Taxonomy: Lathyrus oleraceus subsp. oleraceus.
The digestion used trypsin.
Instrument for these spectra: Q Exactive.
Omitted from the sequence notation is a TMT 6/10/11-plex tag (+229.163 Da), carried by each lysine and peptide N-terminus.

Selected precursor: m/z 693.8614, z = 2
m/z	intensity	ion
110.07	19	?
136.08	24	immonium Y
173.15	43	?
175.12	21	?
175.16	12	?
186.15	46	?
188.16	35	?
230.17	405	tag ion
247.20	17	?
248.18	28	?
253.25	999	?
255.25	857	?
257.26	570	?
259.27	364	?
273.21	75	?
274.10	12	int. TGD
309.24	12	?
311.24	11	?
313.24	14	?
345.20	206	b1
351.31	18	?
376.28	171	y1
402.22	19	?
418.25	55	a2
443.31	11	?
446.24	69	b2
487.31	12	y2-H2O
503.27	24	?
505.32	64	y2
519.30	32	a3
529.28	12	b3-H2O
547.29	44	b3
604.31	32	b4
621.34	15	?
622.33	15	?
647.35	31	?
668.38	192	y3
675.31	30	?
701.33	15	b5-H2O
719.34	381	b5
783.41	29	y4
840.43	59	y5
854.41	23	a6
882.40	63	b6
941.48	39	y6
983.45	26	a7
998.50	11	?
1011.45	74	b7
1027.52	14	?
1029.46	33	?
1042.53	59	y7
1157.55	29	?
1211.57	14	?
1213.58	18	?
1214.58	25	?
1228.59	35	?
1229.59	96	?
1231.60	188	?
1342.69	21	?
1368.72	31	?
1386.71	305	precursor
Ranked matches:
* DTTGDYEK, 99%
Modified residues: only the fixed ones; Molecular formula: C54[13C]8H97N11[15N]2O22; Monoisotopic mass: 1385.7080 Da; Precursor mass error: +0.2 ppm; Intensity explained: 39%; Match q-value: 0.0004; From protein: Annexin (KIW84_022274, A0A9D4YC37); Location: 298-305; Protein's organism: Pisum sativum; Residues the ladder does not order: none